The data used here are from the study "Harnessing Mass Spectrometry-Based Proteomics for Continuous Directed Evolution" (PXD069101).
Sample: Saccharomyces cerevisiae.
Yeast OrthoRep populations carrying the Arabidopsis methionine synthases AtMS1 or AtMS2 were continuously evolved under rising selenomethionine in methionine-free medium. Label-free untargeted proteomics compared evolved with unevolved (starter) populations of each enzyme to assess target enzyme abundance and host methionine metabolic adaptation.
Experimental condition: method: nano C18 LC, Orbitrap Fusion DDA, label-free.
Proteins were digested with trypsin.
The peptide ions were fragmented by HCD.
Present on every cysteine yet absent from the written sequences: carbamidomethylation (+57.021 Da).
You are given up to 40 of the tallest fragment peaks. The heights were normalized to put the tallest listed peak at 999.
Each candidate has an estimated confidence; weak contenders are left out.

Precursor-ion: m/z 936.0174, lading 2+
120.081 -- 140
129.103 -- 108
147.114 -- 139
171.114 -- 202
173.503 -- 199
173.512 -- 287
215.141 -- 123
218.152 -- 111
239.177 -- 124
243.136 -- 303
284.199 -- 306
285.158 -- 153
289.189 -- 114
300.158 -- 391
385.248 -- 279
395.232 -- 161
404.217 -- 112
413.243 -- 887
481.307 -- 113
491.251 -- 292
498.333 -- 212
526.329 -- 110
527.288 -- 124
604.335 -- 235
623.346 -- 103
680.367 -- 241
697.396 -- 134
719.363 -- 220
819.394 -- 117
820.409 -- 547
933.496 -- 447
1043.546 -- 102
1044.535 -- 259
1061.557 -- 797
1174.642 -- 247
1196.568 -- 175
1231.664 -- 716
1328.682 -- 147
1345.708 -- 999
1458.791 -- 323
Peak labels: 129.103 is y(1)-H2O, 147.114 is y(1), 171.114 is b(2), 215.141 is internal-LT, 218.152 is y(2), 243.136 is internal-LE, 284.199 is b(3), 285.158 is internal-ING, 289.189 is y(3), 300.158 is internal-GLE, 385.248 is a(4), 395.232 is b(4)-H2O, 404.217 is y(4), 413.243 is b(4), 491.251 is y(5), 498.333 is a(5), 526.329 is b(5), 604.335 is y(6), 623.346 is b(6)-NH3, 680.367 is b(7)-NH3, 697.396 is b(7), 719.363 is y(7), 820.409 is y(8), 933.496 is y(9), 1043.546 is y(10)-H2O, 1044.535 is y(10)-NH3, 1061.557 is y(10), 1174.642 is y(11), 1231.664 is y(12), 1328.682 is y(13)-NH3, 1345.708 is y(13), 1458.791 is y(14)
Peptide matches:
* LGLEINGIQLTDLSDAAK (0.99)
Modifications: none
Chemical formula: C81H139N21O29
Theoretical neutral mass: 1870.0048 Da
Matched intensity: 88%
Bond coverage: 16 of 17
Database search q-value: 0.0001
Species: Saccharomyces cerevisiae